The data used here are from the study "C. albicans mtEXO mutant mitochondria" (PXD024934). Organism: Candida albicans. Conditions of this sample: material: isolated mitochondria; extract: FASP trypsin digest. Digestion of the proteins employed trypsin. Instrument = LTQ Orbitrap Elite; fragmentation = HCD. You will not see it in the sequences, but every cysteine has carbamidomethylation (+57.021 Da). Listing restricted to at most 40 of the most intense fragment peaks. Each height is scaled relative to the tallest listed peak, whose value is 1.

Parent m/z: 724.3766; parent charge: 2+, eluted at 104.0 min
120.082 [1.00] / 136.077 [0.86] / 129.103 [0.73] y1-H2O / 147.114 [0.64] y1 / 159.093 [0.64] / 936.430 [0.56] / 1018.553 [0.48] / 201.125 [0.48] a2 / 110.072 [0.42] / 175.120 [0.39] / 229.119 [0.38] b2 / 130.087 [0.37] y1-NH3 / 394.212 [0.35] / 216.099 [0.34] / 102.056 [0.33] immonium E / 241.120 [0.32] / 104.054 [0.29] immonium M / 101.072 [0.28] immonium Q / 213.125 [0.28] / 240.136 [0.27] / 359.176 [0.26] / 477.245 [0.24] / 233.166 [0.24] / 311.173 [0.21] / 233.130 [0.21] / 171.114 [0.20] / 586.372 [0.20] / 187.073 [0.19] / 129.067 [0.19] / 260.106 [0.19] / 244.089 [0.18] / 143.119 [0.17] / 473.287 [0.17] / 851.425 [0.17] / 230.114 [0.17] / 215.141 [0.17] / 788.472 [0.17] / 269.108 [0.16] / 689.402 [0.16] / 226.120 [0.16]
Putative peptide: VEAGLETQVAATMK - low
Observed mass: 1446.739 Da